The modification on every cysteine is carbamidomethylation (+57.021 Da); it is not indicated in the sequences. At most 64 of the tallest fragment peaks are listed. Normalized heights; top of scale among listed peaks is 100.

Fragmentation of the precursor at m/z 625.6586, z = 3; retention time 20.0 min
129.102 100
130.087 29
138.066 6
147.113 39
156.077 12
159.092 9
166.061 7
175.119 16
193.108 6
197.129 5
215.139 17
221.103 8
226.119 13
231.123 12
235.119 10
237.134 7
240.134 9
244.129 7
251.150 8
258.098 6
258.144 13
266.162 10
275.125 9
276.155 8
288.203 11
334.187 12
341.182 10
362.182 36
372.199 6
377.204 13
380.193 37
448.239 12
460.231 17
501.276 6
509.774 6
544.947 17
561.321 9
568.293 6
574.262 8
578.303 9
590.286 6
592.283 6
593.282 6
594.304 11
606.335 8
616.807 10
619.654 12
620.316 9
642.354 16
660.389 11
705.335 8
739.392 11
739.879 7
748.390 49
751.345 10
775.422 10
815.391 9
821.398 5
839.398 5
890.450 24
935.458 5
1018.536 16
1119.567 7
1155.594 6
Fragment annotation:
147.113 y1 +K
276.155 y2 +E
377.204 y3 +T
448.239 y4 +A
561.321 y5 +L
660.389 y6 +V
775.422 y7 +D
890.450 y8 +D
1018.536 y9 +K
509.774 y9^2
1155.594 y10 +H
578.303 y10^2
642.354 y11^2 +K
748.390 y13^2 +PD
544.947 y14^3 +H
380.193 b3 +ELH
592.283 b5 +PD
129.102 y1-18
130.087 y1-17
258.144 y2-18
739.392 y13-18^2
739.879 y13-17^2
362.182 b3-18
574.262 b5-18
215.139 a2
619.654 prec-18^3
235.119 internal HP
244.129 internal DK
251.150 internal LH
266.162 internal KH
341.182 internal PDK
606.335 internal PDKHK
Best candidate: ELHPDKHKDDVLATEK
Est. probability: 99%
Mods: none; Molecular formula: C81H131N23O28; Theoretical neutral mass: 1873.9534 Da; Bond coverage: 13 of 15; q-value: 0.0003; Protein: DnaJ homolog dnj-20 (M514_01959, A0A085NJE8); Position in protein: 104-119; Taxon: Trichuris suis; Observed mass: 1873.954 Da; Residues the ladder does not order: E1-L2, P4-D5

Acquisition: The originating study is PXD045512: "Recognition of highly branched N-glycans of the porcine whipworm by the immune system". Source organism: Trichuris suis. Digestion of the proteins employed trypsin. The instrument in this experiment was Q Exactive.